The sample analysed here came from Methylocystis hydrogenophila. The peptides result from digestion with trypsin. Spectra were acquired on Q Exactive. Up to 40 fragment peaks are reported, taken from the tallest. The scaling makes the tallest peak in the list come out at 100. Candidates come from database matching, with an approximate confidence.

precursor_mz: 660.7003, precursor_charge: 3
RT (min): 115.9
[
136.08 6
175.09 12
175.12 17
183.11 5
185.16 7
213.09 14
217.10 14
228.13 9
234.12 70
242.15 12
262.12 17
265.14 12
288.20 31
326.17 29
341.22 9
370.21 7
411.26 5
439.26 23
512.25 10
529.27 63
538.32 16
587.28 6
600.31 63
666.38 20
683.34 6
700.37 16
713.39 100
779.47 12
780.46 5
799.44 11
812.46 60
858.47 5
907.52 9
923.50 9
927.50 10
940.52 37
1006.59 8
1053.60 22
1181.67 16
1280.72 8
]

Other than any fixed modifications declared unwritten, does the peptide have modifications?
Modifications to report: none.

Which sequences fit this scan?
NFPDLLVQLQVIAPQER
Estimated probability: 99%

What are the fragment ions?
175.12 -> y1; 529.27 -> y4; 265.14 -> y4^2+; 600.31 -> y5; 713.39 -> y6; 812.46 -> y7; 940.52 -> y8; 1053.60 -> y9; 1181.67 -> y10; 1280.72 -> y11; 262.12 -> b2; 587.28 -> b5; 700.37 -> b6; 799.44 -> b7; 927.50 -> b8; 512.25 -> y4-NH3; 923.50 -> y8-NH3; 683.34 -> b6-NH3; 234.12 -> a2; 213.09 -> int. PD; 228.13 -> int. VQ; 242.15 -> int. QL; 326.17 -> int. PDL; 341.22 -> int. LVQ; 370.21 -> int. QLQ; 439.26 -> int. PDLL; 538.32 -> int. PDLLV; 666.38 -> int. PDLLVQ

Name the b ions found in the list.
b2, b5, b6, b7 and b8.

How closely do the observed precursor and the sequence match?
That is an error of -2.5 ppm, since the calculated m/z is 660.7019.